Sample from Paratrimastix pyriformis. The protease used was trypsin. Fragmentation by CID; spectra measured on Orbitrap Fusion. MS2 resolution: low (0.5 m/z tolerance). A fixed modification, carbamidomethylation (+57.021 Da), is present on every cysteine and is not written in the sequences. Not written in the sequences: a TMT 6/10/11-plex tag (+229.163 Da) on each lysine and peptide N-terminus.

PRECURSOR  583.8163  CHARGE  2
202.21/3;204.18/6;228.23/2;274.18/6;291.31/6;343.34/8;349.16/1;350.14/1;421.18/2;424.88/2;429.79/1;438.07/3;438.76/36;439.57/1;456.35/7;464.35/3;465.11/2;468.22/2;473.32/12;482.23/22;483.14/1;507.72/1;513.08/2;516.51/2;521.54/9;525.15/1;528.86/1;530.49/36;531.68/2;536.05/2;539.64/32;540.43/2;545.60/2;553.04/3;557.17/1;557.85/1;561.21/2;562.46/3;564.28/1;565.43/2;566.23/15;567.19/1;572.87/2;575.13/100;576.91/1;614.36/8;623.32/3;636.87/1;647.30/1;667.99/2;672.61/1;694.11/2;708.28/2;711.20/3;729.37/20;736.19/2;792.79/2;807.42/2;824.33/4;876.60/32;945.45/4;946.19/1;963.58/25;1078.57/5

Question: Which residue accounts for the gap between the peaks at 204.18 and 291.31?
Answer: The gap is 87.13, which matches serine (S), residue mass 87.03.

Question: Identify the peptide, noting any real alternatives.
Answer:
  LLGTDFSNA (high, 99%)

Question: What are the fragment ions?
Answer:
mz,ion
204.18,y2
274.18,y3-NH3
291.31,y3
343.34,b1
421.18,y4-NH3
456.35,b2
575.13,parent-H2O^2+
614.36,b4
711.20,y7
729.37,b5
824.33,y8
876.60,b6
945.45,b7-H2O
963.58,b7

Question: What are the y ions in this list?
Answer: y2, y3, y7 and y8.

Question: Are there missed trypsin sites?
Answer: No missed sites.

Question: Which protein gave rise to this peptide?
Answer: glycine dehydrogenase (aminomethyl-transferring) (PAPYR_3126, A0ABQ8UMW0), residues 152 to 160 (other genes whose proteins hold it: 1).